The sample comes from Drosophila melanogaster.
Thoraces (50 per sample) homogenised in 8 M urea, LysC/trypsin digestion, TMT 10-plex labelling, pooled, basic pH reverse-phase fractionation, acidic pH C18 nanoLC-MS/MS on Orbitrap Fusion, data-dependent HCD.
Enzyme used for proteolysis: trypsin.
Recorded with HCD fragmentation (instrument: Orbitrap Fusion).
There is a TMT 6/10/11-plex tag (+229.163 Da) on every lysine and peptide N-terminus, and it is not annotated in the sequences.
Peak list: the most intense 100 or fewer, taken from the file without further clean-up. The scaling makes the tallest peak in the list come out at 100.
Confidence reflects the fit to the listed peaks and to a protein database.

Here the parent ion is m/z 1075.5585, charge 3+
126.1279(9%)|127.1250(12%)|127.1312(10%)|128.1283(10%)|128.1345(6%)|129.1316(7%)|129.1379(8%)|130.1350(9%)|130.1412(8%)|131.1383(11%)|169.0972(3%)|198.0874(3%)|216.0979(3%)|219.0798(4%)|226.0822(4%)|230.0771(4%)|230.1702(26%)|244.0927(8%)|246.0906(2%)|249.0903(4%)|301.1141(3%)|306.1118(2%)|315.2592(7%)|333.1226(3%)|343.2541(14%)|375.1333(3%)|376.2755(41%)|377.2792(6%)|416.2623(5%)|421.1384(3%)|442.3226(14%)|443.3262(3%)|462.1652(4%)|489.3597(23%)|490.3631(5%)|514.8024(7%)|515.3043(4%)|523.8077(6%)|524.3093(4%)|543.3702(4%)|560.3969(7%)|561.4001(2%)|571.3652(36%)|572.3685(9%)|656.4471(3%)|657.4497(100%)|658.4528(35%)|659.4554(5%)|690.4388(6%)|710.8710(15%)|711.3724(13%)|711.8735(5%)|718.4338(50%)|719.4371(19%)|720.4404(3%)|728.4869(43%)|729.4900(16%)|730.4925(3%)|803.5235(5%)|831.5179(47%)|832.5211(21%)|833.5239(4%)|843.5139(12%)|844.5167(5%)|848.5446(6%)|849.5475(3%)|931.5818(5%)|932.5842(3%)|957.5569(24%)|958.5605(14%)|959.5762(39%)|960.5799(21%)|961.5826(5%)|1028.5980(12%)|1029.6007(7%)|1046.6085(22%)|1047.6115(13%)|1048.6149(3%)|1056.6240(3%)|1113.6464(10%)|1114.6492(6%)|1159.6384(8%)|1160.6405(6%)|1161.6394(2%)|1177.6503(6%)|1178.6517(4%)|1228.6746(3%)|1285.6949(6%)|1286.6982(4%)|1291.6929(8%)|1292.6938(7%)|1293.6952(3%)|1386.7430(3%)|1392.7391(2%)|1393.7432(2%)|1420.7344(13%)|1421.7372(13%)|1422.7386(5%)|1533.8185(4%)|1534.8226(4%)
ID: IVEFLQSMNEISAM[Oxidation]TGDGVNDAPALK
Confidence: very strong
Molecular formula: C134[13C]8H232N32[15N]2O46S2 | Theoretical neutral mass: 3223.6510 Da | Precursor error: +0.8 ppm | Neutral mass: 3223.654 Da
What each peak is:
* 657.4497 = y4
* 718.4338 = b4
* 831.5179 = b5
* 728.4869 = y5
* 376.2755 = y1
* 959.5762 = b6
* 571.3652 = b3
* 658.4528 = y4+i
* 230.1702 = intact tag
* 957.5569 = y7
* 489.3597 = y2
* 1046.6085 = b7
* 832.5211 = b5+i
* 960.5799 = b6+i
* 719.4371 = b4+i
* 729.4900 = y5+i
* 343.2541 = b1
* 442.3226 = b2
* 958.5605 = y7+i
* 1420.7344 = b10
* 1047.6115 = b7+i
* 1421.7372 = b10+i
* 843.5139 = y6
* 1028.5980 = b7-H2O
* 127.1250 = tag reporter
* 131.1383 = tag reporter
* 127.1312 = tag reporter
* 128.1283 = tag reporter
* 1113.6464 = y9
* 130.1350 = tag reporter
* 126.1279 = tag reporter
* 572.3685 = b3+i
* 130.1412 = tag reporter
* 244.0927 = int NE
* 129.1379 = tag reporter
* 1159.6384 = b8-H2O
* 1291.6929 = b9
* 560.3969 = y3
* 1029.6007 = b7-H2O+i
* 315.2592 = a1
* 129.1316 = tag reporter
* 1292.6938 = b9+i
* 1114.6492 = y9+i
* 690.4388 = a4
* 1160.6405 = b8-H2O+i
* 128.1345 = tag reporter
* 377.2792 = y1+i
* 1285.6949 = y11
* 1177.6503 = b8
* 844.5167 = y6+i
* 961.5826 = b6+2i
* 490.3631 = y2+i
* 803.5235 = a5
* 931.5818 = a6
* 659.4554 = y4+2i
* 1422.7386 = b10+2i
* 226.0822 = int NE-H2O
* 1533.8185 = b11
* 219.0798 = int SM
* 462.1652 = int SMNE
* 249.0903 = int M[Oxidation]T
* 833.5239 = b5+2i
* 1178.6517 = b8+i
* 1286.6982 = y11+i
* 1534.8226 = b11+i
* 543.3702 = a3
* 230.0771 = int ND
* 1386.7430 = y12
* 198.0874 = int QS-H2O
* 1228.6746 = y10
* 216.0979 = int QS
* 333.1226 = int SMN
* 720.4404 = b4+2i
* 169.0972 = int AP
* 443.3262 = b2+i
* 421.1384 = int M[Oxidation]TGD
* 932.5842 = a6+i
* 1293.6952 = b9+2i
* 1048.6149 = b7+2i
* 730.4925 = y5+2i
* 1056.6240 = y8
* 301.1141 = int NDA
* 375.1333 = int MNE
* 246.0906 = int MN
* 1392.7391 = a10
* 1161.6394 = b8-H2O+2i
* 1393.7432 = a10+i
* 306.1118 = int SAM[Oxidation]
* 561.4001 = y3+i